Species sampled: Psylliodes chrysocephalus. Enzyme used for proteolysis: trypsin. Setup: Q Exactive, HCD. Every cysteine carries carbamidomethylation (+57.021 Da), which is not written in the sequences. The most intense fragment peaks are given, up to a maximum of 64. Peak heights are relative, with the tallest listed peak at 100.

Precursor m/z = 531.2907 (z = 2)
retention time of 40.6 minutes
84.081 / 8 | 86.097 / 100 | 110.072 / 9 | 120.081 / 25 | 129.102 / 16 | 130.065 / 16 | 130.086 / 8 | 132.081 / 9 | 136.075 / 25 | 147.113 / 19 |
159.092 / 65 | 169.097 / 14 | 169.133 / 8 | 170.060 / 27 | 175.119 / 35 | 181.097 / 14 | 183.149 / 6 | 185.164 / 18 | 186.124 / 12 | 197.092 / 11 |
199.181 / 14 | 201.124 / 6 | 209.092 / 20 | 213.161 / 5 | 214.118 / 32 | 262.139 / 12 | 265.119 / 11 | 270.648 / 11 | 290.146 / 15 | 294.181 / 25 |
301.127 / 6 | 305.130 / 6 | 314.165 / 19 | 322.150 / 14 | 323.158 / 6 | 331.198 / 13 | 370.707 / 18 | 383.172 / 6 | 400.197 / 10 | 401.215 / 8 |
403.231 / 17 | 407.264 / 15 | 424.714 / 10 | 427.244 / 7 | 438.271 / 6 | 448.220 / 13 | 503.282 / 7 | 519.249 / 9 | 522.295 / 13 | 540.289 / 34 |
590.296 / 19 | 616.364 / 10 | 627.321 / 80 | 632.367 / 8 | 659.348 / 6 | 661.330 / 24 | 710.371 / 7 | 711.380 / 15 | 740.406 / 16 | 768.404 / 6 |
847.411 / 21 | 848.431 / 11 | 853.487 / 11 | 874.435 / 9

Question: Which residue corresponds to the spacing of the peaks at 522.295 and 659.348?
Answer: They sit 137.053 apart, and that matches histidine (H) (residue mass 137.059).

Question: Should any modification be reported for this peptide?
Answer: Yes, record cyclisation to pyroglutamate on the N-terminus.

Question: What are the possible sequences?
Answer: [-17.0265]-QPLLSHLDR, probability 99%

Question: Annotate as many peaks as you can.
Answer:
imm. L/I 86.097
imm. H 110.072
y1 175.119
a2 181.097
internal-LS 201.124
b2 209.092
y4++ 270.648
y2 290.146
a3 294.181
y5++ 314.165
y6++ 370.707
y3 403.231
y7++ 427.244
b5 522.295
y4 540.289
y5 627.321
b6 659.348
y6 740.406
y7 853.487

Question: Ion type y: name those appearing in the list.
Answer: y1, y2, y3, y4, y5, y6 and y7.

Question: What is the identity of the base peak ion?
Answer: m/z 86.097 is due to imm. L/I, that is, the immonium ion of leucine or isoleucine.

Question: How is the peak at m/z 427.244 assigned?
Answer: The peak at m/z 427.244 comes from y7++, that is, the last 7 residues (LLSHLDR), charge 2+.

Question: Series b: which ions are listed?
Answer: b2, b5 and b6.